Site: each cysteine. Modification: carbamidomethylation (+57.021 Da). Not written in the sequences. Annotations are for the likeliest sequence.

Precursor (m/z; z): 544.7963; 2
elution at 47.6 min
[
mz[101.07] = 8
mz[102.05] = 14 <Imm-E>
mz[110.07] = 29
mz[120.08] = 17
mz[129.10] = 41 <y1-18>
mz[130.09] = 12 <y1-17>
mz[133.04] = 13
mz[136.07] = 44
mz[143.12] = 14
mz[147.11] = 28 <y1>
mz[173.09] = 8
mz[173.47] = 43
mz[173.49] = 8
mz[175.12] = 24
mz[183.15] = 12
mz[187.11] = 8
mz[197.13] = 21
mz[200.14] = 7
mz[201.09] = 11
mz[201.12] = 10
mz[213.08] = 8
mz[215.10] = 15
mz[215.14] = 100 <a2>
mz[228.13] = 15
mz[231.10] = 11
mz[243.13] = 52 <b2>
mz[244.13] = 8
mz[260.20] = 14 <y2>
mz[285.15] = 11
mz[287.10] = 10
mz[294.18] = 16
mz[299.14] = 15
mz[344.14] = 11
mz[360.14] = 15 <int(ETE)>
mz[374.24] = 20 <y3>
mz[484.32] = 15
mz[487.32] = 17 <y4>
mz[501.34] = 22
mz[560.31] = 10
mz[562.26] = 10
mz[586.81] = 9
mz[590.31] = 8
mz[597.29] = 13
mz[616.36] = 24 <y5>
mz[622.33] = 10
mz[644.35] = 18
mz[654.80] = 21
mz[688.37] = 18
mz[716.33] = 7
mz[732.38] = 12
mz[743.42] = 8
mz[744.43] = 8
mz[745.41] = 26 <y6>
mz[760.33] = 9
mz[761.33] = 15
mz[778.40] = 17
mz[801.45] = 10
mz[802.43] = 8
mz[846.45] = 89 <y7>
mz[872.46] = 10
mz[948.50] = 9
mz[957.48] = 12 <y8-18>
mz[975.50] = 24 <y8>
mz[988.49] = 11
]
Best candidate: LETEEINLK (0.99)
Molecular formula: C47H81N11O18
Explained intensity: 42%
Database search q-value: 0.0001
Measured neutral mass: 1087.578 Da
Stretches of unproven order: none

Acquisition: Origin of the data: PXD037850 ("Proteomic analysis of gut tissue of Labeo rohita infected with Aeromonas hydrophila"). Source organism: Labeo rohita. Experimental condition: material: intestine tissue; treatment: vehicle (PBS injection); time: 48 hours post infection. The proteins underwent trypsin digestion. Acquisition details: instrument Orbitrap Fusion, fragmentation HCD.